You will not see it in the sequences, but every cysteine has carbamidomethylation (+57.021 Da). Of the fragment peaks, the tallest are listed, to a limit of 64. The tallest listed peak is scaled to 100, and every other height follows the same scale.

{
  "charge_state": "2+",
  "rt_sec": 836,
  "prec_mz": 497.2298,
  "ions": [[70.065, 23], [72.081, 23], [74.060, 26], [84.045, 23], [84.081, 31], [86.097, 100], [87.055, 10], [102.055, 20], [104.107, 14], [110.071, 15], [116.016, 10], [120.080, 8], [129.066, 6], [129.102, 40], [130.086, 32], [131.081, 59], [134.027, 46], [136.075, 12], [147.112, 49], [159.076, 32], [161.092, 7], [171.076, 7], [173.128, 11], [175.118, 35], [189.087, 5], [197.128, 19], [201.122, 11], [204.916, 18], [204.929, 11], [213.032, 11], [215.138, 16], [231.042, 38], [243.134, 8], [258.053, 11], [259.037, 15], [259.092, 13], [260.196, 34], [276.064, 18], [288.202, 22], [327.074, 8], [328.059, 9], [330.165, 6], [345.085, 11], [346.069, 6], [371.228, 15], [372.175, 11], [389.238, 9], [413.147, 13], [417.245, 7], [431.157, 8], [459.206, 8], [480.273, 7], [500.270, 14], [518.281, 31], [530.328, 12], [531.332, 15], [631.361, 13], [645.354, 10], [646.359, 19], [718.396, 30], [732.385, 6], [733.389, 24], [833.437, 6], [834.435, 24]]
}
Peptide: CN[+0.9840]SLEEIK
Chance of being right: 0.99
Mods: deamidation on N2
Chemical formula: C40H68N10O17S
Calculated mass: 992.4485 Da
Share of listed intensity explained: 44%
Bonds covered: 6 of 7
From protein: Spectrin alpha chain, non-erythrocytic 1 (Sptan1, P16546)
Taxon: Mus musculus
Observed mass: 992.445 Da
Order taken from the database: C1-N2
Peaks accounted for:
86.097 → imm(L/I)
147.112 → y1
129.102 → y1-H2O
260.196 → y2
130.086 → y1-NH3
518.281 → y4
84.081 → imm(K-NH3)
718.396 → y6
84.045 → imm(E-H2O)
102.055 → imm(E)
276.064 → b2
259.037 → b2-NH3
371.228 → y3-H2O
500.270 → y4-H2O
631.361 → y5
345.085 → b3-H2O
258.053 → b2-H2O
372.175 → int LEE
389.238 → y3
459.206 → int SLEE
330.165 → int SLE
346.069 → b3-NH3

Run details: The biological source of the sample is Mus musculus. Recorded for this sample: genotype: wild type; treatment: anti-MCCA antibody pull-down. Proteolysis was carried out with trypsin. The mass spectrometer used was Q Exactive, with HCD as the fragmentation method.